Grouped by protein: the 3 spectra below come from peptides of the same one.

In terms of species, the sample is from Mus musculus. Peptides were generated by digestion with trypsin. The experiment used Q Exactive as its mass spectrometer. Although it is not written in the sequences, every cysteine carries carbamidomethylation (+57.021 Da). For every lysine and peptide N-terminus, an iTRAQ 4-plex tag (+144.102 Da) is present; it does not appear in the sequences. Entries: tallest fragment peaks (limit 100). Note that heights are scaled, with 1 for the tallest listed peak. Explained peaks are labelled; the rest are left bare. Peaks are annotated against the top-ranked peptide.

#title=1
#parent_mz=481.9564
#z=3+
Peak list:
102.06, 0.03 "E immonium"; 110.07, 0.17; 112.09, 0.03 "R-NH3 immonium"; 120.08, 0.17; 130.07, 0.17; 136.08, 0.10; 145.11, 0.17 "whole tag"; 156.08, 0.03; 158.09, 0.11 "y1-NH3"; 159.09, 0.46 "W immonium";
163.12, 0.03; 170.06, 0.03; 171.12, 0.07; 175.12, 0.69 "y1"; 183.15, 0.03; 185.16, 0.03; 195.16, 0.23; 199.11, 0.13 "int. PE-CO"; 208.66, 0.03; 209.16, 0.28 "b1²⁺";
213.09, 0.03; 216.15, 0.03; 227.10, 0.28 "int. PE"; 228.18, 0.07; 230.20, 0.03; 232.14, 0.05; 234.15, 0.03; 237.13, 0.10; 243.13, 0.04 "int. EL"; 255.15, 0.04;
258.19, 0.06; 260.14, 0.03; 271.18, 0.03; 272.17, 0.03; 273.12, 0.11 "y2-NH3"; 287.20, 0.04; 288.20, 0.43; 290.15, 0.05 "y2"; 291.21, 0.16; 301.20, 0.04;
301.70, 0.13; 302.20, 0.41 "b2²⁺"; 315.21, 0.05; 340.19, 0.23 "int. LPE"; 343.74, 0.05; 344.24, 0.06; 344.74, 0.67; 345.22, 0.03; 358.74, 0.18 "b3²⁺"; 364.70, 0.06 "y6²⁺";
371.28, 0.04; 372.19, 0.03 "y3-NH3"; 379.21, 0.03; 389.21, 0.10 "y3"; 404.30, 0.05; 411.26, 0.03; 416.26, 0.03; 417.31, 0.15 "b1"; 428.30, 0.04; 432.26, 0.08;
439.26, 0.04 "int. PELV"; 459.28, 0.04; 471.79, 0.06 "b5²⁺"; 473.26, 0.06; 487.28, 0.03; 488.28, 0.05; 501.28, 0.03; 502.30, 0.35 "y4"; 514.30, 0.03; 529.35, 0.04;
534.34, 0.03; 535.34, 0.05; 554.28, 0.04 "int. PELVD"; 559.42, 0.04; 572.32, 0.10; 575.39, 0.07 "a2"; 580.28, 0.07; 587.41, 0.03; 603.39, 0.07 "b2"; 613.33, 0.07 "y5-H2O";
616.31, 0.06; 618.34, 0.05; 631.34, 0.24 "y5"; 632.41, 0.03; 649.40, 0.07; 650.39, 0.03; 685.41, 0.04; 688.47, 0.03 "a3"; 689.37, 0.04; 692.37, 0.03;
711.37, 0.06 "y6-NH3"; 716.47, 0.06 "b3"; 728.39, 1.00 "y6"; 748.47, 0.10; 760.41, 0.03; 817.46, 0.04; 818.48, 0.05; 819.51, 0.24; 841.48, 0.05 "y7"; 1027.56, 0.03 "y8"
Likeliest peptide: KWLPELVDR
Assignment confidence: confident, 99%

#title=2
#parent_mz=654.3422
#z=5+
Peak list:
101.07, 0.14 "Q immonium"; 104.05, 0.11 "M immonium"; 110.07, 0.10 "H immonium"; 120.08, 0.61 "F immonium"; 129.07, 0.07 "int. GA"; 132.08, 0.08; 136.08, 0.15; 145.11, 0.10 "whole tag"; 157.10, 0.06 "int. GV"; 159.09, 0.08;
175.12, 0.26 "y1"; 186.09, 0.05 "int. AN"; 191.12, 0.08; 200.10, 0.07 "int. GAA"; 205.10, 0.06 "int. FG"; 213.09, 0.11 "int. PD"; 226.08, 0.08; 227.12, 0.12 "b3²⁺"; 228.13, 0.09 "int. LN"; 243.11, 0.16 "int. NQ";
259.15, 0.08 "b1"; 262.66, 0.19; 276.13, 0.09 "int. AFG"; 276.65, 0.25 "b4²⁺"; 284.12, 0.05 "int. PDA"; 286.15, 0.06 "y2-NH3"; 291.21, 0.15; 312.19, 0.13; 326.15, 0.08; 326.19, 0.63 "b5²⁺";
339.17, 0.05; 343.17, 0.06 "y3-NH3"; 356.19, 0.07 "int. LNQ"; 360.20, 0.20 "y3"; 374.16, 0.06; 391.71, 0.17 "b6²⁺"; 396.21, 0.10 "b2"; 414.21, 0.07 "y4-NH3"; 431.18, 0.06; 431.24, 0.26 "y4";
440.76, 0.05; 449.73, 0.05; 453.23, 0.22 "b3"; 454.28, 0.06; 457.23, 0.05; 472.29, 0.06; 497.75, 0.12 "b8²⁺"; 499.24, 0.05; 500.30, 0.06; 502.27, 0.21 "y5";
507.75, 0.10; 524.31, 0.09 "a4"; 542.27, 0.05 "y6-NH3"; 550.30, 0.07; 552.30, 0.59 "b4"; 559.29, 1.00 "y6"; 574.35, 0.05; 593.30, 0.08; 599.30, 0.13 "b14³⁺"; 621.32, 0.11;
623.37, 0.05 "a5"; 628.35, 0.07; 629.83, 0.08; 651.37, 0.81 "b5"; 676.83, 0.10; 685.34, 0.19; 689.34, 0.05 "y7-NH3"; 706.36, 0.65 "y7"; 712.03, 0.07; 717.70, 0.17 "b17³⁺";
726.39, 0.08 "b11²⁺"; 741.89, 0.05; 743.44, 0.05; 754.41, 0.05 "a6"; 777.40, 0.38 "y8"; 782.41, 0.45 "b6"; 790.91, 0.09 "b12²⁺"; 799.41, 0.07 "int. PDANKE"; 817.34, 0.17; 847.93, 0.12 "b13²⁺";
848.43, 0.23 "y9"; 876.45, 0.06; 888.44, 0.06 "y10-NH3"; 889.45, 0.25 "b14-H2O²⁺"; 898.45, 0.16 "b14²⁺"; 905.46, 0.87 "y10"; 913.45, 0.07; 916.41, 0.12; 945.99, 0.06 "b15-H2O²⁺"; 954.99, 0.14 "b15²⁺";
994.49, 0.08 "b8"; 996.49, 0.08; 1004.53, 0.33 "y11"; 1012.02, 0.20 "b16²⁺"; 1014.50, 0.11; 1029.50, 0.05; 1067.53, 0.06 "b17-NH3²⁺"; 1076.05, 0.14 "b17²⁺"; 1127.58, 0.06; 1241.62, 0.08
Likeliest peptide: NHGVVMPDANKENTLNQLVGAAFGAAGQR
Assignment confidence: confident, 99%

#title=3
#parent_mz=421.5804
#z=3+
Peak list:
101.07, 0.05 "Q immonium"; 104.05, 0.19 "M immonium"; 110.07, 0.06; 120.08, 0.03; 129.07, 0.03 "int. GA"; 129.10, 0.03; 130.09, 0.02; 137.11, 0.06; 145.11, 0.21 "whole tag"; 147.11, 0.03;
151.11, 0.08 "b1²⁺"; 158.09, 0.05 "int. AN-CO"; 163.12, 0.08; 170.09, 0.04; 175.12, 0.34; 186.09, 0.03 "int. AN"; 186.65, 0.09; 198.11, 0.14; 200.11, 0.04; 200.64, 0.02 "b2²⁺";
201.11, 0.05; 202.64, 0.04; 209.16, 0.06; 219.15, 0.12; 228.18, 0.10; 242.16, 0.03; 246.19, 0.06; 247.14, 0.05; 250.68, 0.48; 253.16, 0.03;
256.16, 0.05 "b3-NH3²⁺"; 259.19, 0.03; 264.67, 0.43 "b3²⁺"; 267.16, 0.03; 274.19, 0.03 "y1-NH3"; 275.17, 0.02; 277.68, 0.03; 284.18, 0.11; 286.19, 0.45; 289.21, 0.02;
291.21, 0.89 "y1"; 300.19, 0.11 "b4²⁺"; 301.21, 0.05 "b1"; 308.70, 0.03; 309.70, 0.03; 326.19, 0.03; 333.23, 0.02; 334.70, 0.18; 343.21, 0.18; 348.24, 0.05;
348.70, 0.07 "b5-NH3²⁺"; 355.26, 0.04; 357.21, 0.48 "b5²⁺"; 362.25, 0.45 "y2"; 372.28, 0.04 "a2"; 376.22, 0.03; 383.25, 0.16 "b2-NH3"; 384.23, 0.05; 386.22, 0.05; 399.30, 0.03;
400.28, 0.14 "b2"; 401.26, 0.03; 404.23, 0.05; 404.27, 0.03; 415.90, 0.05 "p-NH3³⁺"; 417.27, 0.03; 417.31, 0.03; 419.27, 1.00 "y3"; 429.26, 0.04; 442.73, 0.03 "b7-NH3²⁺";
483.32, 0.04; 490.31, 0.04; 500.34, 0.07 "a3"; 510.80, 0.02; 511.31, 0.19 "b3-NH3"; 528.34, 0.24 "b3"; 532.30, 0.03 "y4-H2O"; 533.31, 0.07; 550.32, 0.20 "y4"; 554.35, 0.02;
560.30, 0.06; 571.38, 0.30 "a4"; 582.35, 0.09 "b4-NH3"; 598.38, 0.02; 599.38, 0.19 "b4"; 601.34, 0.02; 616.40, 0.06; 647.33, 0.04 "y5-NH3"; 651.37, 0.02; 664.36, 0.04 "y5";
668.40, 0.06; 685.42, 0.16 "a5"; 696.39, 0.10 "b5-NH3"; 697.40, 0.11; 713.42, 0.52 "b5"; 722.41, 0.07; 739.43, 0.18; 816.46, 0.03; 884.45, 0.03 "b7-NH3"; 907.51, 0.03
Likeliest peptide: RVQANMGAK
Assignment confidence: confident, 99%

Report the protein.
Methylmalonate-semialdehyde/malonate-semialdehyde dehydrogenase [acylating], mitochondrial (Aldh6a1, Q9EQ20).

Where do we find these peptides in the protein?
RVQANMGAK (279-287), NHGVVMPDANKENTLNQLVGAAFGAAGQR (288-316), KWLPELVDR (331-339).

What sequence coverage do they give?
47 of 535 amino acid residues (9%).